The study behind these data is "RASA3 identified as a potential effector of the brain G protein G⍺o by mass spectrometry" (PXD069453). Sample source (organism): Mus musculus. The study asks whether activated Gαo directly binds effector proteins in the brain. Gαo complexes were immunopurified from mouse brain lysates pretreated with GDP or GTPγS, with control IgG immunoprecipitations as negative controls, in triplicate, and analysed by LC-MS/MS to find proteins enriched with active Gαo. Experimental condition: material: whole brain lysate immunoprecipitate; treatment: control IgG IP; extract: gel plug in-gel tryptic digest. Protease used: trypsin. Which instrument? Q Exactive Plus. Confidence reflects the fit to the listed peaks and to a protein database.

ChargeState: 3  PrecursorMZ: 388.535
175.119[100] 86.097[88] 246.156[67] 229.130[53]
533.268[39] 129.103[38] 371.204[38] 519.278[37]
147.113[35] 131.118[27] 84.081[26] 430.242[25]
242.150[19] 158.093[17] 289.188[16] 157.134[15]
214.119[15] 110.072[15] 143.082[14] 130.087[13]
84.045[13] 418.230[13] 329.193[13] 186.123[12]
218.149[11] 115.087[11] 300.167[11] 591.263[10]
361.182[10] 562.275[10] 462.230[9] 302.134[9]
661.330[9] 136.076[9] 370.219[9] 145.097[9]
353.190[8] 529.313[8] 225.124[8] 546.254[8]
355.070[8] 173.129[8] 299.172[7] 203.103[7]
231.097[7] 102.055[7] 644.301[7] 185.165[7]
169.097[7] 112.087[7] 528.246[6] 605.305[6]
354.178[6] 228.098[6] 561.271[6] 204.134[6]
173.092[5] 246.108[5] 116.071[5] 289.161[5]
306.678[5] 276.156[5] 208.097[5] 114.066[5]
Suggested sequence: GKEGSSVTEAAK
Chance of being right: 99%
Formula: C47H82N14O20; Bond coverage: 8 of 11; Protein: Band 4.1-like protein 3 (Epb41l3, Q9WV92); Organism: Mus musculus
Fragment assignments:
175.119[100][n/a] 86.097[88][n/a] 246.156[67][n/a] 229.130[53][n/a]
533.268[39][n/a] 129.103[38][y1-H2O] 371.204[38][n/a] 519.278[37][y5]
147.113[35][y1] 131.118[27][n/a] 84.081[26][immonium K-NH3] 430.242[25][n/a]
242.150[19][n/a] 158.093[17][n/a] 289.188[16][y3] 157.134[15][n/a]
214.119[15][n/a] 110.072[15][n/a] 143.082[14][n/a] 130.087[13][y1-NH3]
84.045[13][immonium E-H2O] 418.230[13][y4] 329.193[13][n/a] 186.123[12][b2]
218.149[11][y2] 115.087[11][n/a] 300.167[11][n/a] 591.263[10][n/a]
361.182[10][n/a] 562.275[10][n/a] 462.230[9][n/a] 302.134[9][n/a]
661.330[9][n/a] 136.076[9][n/a] 370.219[9][n/a] 145.097[9][y3++]
353.190[8][y7++] 529.313[8][n/a] 225.124[8][n/a] 546.254[8][b6]
355.070[8][n/a] 173.129[8][n/a] 299.172[7][n/a] 203.103[7][n/a]
231.097[7][n/a] 102.055[7][immonium E] 644.301[7][n/a] 185.165[7][n/a]
169.097[7][b2-NH3] 112.087[7][n/a] 528.246[6][b6-H2O] 605.305[6][n/a]
354.178[6][b4-H2O] 228.098[6][n/a] 561.271[6][n/a] 204.134[6][n/a]
173.092[5][n/a] 246.108[5][n/a] 116.071[5][n/a] 289.161[5][n/a]
306.678[5][n/a] 276.156[5][n/a] 208.097[5][n/a] 114.066[5][n/a]